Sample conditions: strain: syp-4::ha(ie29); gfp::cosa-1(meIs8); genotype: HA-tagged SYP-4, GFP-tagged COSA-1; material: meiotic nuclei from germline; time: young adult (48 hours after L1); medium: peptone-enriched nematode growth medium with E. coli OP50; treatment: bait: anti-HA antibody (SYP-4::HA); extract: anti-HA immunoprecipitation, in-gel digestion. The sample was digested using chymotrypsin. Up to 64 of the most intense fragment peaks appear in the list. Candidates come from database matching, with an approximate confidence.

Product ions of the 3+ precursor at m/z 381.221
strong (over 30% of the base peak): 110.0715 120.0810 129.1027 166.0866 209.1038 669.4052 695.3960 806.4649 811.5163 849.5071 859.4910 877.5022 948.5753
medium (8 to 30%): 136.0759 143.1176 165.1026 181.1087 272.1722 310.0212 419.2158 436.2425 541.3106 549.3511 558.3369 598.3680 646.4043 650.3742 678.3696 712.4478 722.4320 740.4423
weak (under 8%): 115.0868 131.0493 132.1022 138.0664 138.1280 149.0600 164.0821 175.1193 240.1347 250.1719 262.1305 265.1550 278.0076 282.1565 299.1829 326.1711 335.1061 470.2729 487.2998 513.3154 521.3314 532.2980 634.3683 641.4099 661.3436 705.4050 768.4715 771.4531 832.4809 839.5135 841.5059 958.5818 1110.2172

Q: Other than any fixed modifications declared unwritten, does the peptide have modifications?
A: No, there is none to report.

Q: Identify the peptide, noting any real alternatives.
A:
- HAARIEKAVF | very strong

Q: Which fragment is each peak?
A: {"166.0866": "y(1) +F", "265.1550": "y(2) +V", "209.1038": "b(2) +HA", "436.2425": "b(4) +AR", "678.3696": "b(6) +IE", "806.4649": "b(7) +K", "877.5022": "b(8) +A", "262.1305": "b(3)-H2O", "419.2158": "b(4)-NH3", "532.2980": "b(5)-NH3", "661.3436": "b(6)-NH3", "859.4910": "b(8)-H2O", "181.1087": "a(2)", "650.3742": "a(6)", "849.5071": "a(8)", "299.1829": "internal-AAR", "470.2729": "internal-ARIE", "110.0715": "Imm-H", "120.0810": "Imm-F"}